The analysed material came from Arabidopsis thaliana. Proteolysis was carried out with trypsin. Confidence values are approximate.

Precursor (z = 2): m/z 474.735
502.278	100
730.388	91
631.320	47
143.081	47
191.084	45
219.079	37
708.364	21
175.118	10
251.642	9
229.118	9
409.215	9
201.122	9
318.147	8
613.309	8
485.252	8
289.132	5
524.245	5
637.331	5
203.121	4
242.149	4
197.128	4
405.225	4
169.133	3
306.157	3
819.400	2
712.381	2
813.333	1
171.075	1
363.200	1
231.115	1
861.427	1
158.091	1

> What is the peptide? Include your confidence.
1. SMVEPVMR (prob. 0.99)

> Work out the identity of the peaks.
158.091 (y1-NH3); 169.133 (int PV-CO); 175.118 (y1); 191.084 (a2); 197.128 (int PV); 201.122 (int VE-CO); 203.121 (int MV-CO); 219.079 (b2); 229.118 (int VE); 231.115 (int MV); 251.642 (y4 2+); 289.132 (y2-NH3); 306.157 (y2); 318.147 (b3); 405.225 (y3); 485.252 (y4-NH3); 502.278 (y4); 613.309 (y5-H2O); 631.320 (y5); 712.381 (y6-H2O); 730.388 (y6); 861.427 (y7)

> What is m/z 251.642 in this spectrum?
Identity of m/z 251.642: y4 2+ - the last 4 residues (PVMR), charge 2+.

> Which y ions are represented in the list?
y1, y2, y3, y4, y5, y6 and y7.